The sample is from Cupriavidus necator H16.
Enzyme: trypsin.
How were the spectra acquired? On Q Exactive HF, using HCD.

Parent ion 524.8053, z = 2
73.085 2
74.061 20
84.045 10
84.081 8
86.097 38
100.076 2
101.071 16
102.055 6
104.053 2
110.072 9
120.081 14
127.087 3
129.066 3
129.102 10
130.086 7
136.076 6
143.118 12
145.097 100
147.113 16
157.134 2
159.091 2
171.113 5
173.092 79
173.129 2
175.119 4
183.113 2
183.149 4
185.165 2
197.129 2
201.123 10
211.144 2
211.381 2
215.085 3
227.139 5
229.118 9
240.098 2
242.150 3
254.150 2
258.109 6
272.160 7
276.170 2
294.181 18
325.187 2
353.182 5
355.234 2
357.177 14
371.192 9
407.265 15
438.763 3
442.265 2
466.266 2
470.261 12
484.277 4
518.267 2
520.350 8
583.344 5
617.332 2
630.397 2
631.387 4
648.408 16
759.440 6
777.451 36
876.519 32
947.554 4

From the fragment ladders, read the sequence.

A neutral mass of 1047.596 Da follows from the precursor at m/z 524.8053 with charge 2+.

The y ladder begins at 19.018 (water plus a proton) and is read from the C-terminus:
y1 147.113: +128.095 = K
y2 294.181: +147.068 = F
y3 407.265: +113.084 = L/I
y4 520.350: +113.085 = L/I
y5 648.408: +128.058 = Q
y6 777.451: +129.043 = E
y7 876.519: +99.068 = V
y8 947.554: +71.035 = A
Going from the last y ion to the whole peptide (MH+): 101.05 = T

b series (read from the N-terminus; start 1.007, a proton):
b2 173.092: +172.085 = a gap that may be A + T (this step gives no order)
b3 272.160: +99.068 = V

The peptide comes out as TAVEQIIFK, calculated mass 1047.596 Da. These steps cannot tell L from I.

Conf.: 99%
What each peak is: 147.113 y1, 294.181 y2, 407.265 y3, 520.350 y4, 648.408 y5, 777.451 y6, 876.519 y7, 438.763 y7^2, 947.554 y8, 173.092 b2, 272.160 b3, 129.102 y1-H2O, 130.086 y1-NH3, 276.170 y2-H2O, 631.387 y5-NH3, 759.440 y6-H2O, 254.150 b3-H2O, 74.061 a1, 145.097 a2, 143.118 internal AV-CO, 171.113 internal AV, 201.123 internal VE-CO, 229.118 internal VE, 240.098 internal EQ-H2O, 242.150 internal QI, 258.109 internal EQ, 353.182 internal EQI-H2O, 355.234 internal QII, 357.177 internal VEQ, 371.192 internal EQI, 470.261 internal VEQI, 484.277 internal EQII, 84.045 immonium E-H2O, 84.081 immonium K-NH3, 86.097 immonium L/I, 101.071 immonium Q, 102.055 immonium E, 120.081 immonium F